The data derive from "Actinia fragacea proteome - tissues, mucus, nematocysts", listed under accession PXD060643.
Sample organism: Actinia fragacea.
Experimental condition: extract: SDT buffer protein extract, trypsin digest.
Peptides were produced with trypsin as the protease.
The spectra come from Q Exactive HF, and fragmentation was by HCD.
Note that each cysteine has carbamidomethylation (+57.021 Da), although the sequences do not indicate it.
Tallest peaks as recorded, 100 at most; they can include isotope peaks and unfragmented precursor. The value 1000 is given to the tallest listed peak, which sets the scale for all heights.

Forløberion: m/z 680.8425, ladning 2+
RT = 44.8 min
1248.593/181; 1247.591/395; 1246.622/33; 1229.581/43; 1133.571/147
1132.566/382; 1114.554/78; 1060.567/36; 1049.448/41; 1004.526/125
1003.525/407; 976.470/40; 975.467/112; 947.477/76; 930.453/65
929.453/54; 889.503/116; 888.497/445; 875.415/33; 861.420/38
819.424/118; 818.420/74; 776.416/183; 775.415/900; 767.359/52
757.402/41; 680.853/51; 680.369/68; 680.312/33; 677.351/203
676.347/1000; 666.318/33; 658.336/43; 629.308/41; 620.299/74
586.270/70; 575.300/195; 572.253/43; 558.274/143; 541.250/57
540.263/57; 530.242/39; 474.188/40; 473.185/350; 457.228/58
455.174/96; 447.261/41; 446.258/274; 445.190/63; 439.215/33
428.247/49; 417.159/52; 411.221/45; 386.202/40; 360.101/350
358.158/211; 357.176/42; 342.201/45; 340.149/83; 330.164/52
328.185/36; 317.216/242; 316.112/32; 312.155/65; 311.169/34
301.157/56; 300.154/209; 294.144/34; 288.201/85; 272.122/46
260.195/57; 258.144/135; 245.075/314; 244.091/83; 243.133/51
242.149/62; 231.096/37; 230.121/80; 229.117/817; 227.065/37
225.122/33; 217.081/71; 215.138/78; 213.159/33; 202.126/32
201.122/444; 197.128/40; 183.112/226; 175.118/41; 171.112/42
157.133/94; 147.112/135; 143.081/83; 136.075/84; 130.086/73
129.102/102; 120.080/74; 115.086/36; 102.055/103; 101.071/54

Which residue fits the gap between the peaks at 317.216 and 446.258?
The two peaks differ by 129.042; this matches glutamate (E), residue mass 129.043.

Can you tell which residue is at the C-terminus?
Lysine [K].

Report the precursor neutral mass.
M = (m/z − 1.00728) × 2 = 1359.670 Da.

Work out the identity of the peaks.
* 147.112 = y1
* 260.195 = y2
* 317.216 = y3
* 446.258 = y4
* 575.300 = y5
* 676.347 = y6
* 775.415 = y7
* 888.497 = y8
* 1003.525 = y9
* 1132.566 = y10
* 1247.591 = y11
* 229.117 = b2
* 358.158 = b3
* 473.185 = b4
* 586.270 = b5
* 129.102 = y1-H2O
* 130.086 = y1-NH3
* 428.247 = y4-H2O
* 558.274 = y5-NH3
* 658.336 = y6-H2O
* 757.402 = y7-H2O
* 1114.554 = y10-H2O
* 1229.581 = y11-H2O
* 340.149 = b3-H2O
* 455.174 = b4-H2O
* 201.122 = a2
* 330.164 = a3
* 445.190 = a4
* 171.112 = int GL
* 213.159 = int LV
* 217.081 = int DE-CO
* 227.065 = int DE-H2O
* 231.096 = int TE
* 245.075 = int DE
* 300.154 = int EGL
* 316.112 = int EEG
* 328.185 = int DLV
* 360.101 = int DED
* 417.159 = int TEEG
* 457.228 = int EDLV
* 102.055 = immonium E
* 202.126 = a2 M+1
* 230.121 = b2 M+1
* 301.157 = int EGL M+1
* 447.261 = y4 M+1
* 474.188 = b4 M+1
* 677.351 = y6 M+1
* 776.416 = y7 M+1
* 889.503 = y8 M+1
* 1004.526 = y9 M+1
* 1133.571 = y10 M+1
* 1248.593 = y11 M+1

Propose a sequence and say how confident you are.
{"LDEDLVTEEGLK": 0.99}